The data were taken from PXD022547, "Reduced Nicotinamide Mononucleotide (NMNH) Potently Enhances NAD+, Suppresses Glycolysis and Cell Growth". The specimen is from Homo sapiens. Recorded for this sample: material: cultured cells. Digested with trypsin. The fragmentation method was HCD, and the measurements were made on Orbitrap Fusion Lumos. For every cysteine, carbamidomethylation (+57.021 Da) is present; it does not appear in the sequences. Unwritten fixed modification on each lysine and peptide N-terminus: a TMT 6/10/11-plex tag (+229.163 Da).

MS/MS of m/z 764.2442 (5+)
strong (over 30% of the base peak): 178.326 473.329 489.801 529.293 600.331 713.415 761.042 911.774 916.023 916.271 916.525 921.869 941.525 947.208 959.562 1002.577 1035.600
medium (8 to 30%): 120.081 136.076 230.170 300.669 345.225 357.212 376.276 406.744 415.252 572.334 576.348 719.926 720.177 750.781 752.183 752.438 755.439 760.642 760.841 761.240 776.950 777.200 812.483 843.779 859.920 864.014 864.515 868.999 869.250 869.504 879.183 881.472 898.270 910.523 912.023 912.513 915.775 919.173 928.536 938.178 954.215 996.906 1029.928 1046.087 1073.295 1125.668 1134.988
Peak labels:
- y3, 345.225
- y6²⁺, 489.801
- y10²⁺, 864.014
- y10³⁺, 576.348
- y11²⁺, 928.536
- y15²⁺, 1125.668
- y15³⁺, 750.781
- y18³⁺, 879.183
- y19³⁺, 921.869
- y20³⁺, 959.562
- y21³⁺, 1002.577
- y22³⁺, 1035.600
- y23³⁺, 1073.295
- y25³⁺, 1134.988
- b2, 415.252
- b3, 529.293
- b4, 600.331
- b5, 713.415
- b6, 812.483
- b7, 941.525
- b17²⁺, 1046.087
- b21³⁺, 947.208
- b15-H2O²⁺, 916.023
- a4, 572.334
- precursor-H2O⁵⁺, 760.642
- precursor-NH3⁵⁺, 760.841
- F immonium, 120.081
- Y immonium, 136.076
- tag ion, 230.170
- precursor-NH3⁵⁺ iso1, 761.042
- precursor-NH3⁵⁺ iso2, 761.240
- y10²⁺ iso1, 864.515
- b15-H2O²⁺ iso1, 916.525
Best hit: GQNALVELQTQRPIALELYKDFKELGR [firm, 99%]
Modifications: only the fixed ones | Formula: C164[13C]12H289N42[15N]3O48 | Precursor error: -0.6 ppm | Protein match: HBS1-like protein (HBS1L, Q9Y450) | Order taken from the database: G1-Q2, T10-R12, P13-L16, L18-D21, F22-E24, L25-R27